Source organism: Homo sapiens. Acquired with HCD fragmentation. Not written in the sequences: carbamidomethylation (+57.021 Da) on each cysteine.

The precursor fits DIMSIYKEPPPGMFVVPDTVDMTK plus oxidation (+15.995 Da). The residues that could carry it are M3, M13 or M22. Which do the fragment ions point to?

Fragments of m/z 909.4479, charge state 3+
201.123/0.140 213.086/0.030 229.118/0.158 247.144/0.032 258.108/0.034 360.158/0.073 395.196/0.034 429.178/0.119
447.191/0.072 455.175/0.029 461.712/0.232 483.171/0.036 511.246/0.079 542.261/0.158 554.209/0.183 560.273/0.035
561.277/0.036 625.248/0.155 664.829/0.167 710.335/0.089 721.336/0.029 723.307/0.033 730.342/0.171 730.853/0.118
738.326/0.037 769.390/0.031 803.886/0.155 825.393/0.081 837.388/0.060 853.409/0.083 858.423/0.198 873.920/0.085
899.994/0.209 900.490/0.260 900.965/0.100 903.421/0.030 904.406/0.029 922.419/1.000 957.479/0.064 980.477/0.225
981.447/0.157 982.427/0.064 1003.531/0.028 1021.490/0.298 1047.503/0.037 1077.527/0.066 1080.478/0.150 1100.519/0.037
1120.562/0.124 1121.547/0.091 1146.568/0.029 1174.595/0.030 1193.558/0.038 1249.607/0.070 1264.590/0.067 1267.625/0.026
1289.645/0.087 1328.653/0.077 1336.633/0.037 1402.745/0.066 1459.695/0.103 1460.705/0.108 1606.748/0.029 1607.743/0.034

The site is M22: DIMSIYKEPPPGMFVVPDTVDM[Oxidation]TK. A modification at M22 accounts for y(8)^2+ at 461.712, y(8) at 922.419 and y(9) at 1021.490, whereas one at M13 does not. M22, not M3, is consistent with y(8)^2+ at 461.712, y(8) at 922.419 and y(9) at 1021.490.

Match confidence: 99%
Peak labels:
mz,ion
201.123,a(2)
213.086,int PD
229.118,b(2)
247.144,int FV
360.158,b(3)
395.196,y(3)
429.178,b(4)-H2O
447.191,b(4)
461.712,y(8)^2+
511.246,y(9)^2+
542.261,b(5)-H2O
560.273,b(5)
664.829,b(12)^2+
710.335,y(6)
721.336,b(13)-H2O^2+
730.342,b(13)^2+
803.886,b(14)^2+
825.393,y(15)^2+
853.409,b(15)^2+
858.423,y(8)-CH4SO
873.920,y(16)^2+
904.406,y(8)-H2O
922.419,y(8)
980.477,b(8)
1021.490,y(9)
1077.527,b(9)
1120.562,y(10)
1174.595,b(10)
1249.607,y(22)^2+
1267.625,y(11)
1328.653,b(12)
1459.695,b(13)
1460.705,b(13) isotope
1606.748,b(14)
1607.743,b(14) isotope